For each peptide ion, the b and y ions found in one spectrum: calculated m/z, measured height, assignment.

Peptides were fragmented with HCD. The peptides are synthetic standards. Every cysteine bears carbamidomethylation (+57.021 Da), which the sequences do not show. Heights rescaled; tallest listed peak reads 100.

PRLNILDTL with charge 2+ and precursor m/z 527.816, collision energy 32
132.102	19	y1
233.150	36	y2
241.148	2	b4++
254.161	6	b2
297.690	8	b5++
348.177	2	y3
354.232	3	b6++
367.245	2	b3
411.745	18	b7++
462.269	8	b8++
481.288	25	b4
594.372	76	b5
707.456	55	b6
822.483	100	b7
923.531	16	b8

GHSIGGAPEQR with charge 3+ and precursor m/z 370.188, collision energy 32
175.119	33	y1
195.088	30	b2
265.140	83	y4++
282.120	21	b3
303.178	75	y2
395.204	2	b4
432.220	84	y3
452.225	5	b5
509.247	24	b6
529.273	100	y4
580.284	9	b7

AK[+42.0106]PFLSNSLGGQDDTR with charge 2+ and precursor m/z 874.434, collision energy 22
242.150	21	b2
276.167	2	y2
391.194	1	y3
486.271	2	b4
506.221	1	y4
599.355	5	b5
686.387	2	b6
691.301	2	y6
748.322	8	y7
753.863	100	y14++
800.430	1	b7
838.916	2	y15++
861.406	3	y8
887.462	1	b8
948.438	3	y9
1000.546	2	b9
1057.568	1	b10
1062.481	4	y10
1149.513	11	y11
1262.597	4	y12
1409.666	1	y13
1506.718	28	y14

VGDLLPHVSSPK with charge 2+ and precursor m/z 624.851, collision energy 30
147.113	1	y1
157.097	3	b2
244.166	7	y2
272.124	27	b3
327.682	2	y6++
331.198	4	y3
376.208	10	y7++
385.208	17	b4
418.230	6	y4
432.751	1	y8++
498.292	7	b5
517.298	5	y5
546.806	3	y10++
575.317	5	y11++
654.357	5	y6
751.410	100	y7
831.472	1	b8
864.494	15	y8
977.578	3	y9
1092.605	3	y10
1149.626	5	y11

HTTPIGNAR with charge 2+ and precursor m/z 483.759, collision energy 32
175.119	25	y1
239.114	51	b2
314.182	8	y6++
417.220	15	y4
530.305	8	y5
627.357	100	y6
728.405	77	y7
829.453	79	y8

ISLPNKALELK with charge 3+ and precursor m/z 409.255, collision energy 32
147.113	25	y1
201.123	23	b2
260.197	37	y2
351.231	2	y6++
389.239	7	y3
408.253	9	y7++
456.779	100	y8++
502.324	12	y4
513.321	7	y9++
556.837	5	y10++
573.361	23	y5
701.456	17	y6
724.435	1	b7
815.499	19	y7
912.551	36	y8

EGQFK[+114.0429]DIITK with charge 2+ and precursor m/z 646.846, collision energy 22
147.113	39	y1
248.160	94	y2
315.130	36	b3
361.245	51	y3
462.198	15	b4
474.329	39	y4
489.785	24	y7++
553.814	43	y8++
582.325	43	y9++
589.356	76	y5
704.336	21	b5
819.363	22	b6
831.493	79	y6
932.447	19	b7
978.562	100	y7
1045.531	50	b8
1146.579	22	b9

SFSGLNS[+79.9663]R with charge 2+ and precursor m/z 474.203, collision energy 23
175.119	4	y1
235.108	41	b2
322.140	7	b3
357.153	13	y6++
430.687	6	y7++
456.160	5	y3
569.244	4	y4
626.266	25	y5
713.298	100	y6

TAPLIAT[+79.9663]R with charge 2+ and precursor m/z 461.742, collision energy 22
173.092	9	b2
375.699	100	y6++
383.229	1	b4
411.218	2	y7++
427.170	2	y3
540.254	5	y4
653.338	3	y5
750.391	21	y6